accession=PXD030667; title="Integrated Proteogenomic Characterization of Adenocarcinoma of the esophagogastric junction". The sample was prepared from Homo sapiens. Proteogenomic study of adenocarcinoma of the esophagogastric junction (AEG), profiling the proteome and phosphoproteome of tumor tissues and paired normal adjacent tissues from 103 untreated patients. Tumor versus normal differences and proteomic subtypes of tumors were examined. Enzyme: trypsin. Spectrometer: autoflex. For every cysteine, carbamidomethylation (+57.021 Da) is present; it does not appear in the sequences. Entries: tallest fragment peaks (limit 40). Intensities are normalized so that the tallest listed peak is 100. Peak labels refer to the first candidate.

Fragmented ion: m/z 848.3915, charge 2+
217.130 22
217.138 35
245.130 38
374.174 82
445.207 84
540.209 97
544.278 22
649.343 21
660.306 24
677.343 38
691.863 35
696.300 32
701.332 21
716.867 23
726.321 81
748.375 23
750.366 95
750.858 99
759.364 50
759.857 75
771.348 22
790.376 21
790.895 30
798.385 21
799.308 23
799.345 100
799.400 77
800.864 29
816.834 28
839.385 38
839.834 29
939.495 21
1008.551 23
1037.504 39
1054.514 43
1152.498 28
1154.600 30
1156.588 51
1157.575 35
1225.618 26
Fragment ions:
540.21	y4
696.30	y5
1152.50	y9
726.32	y12^2
245.13	b2
374.17	b3
445.21	b4
544.28	b5
1156.59	b10
939.50	y8-H3PO4
1054.51	y9-H3PO4
677.34	y12-H3PO4^2
217.14	a2
799.40	prec-H3PO4^2
839.39	prec-H2O^2
Assignment: MIEAVDNNLRPKS(+79.97)E
Estimated probability: 0.99
Modified residues: phosphorylation on S13
Elemental formula: C67H115N20O27PS
Calculated mass: 1694.7699 Da
Explained intensity: 45%
Bonds covered: 6 of 13
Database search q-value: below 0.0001
Species: Homo sapiens